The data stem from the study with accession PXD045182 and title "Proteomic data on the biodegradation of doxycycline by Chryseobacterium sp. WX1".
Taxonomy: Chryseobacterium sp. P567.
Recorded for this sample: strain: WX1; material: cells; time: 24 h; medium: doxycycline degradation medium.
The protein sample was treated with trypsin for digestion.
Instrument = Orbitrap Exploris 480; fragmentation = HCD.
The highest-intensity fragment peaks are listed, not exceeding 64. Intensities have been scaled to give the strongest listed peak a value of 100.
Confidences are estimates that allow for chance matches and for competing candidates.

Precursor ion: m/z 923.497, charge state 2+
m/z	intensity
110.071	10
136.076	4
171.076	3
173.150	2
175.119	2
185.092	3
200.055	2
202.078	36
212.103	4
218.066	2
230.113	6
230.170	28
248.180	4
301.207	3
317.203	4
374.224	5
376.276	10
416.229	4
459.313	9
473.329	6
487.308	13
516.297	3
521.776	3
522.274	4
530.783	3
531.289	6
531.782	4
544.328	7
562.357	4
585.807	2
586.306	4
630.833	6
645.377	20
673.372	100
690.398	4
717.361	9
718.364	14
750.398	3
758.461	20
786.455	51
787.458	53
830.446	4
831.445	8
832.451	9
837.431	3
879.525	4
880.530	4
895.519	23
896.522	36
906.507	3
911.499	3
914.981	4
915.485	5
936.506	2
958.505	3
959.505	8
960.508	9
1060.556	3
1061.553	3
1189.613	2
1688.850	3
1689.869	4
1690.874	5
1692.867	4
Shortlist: {"[TMT6plex]-ASQYASVANYWK[TMT6plex]": "55%", "none of these": "45%"}
Peak annotations: 376.276 [y1], 562.357 [y2], 301.207 [b1], 516.297 [b3], 750.398 [b5], 837.431 [b6], 936.506 [b7], 914.981 [prec-NH3^2+], 136.076 [imm(Y)], 230.170 [whole tag], 915.485 [prec-NH3^2+ 13C]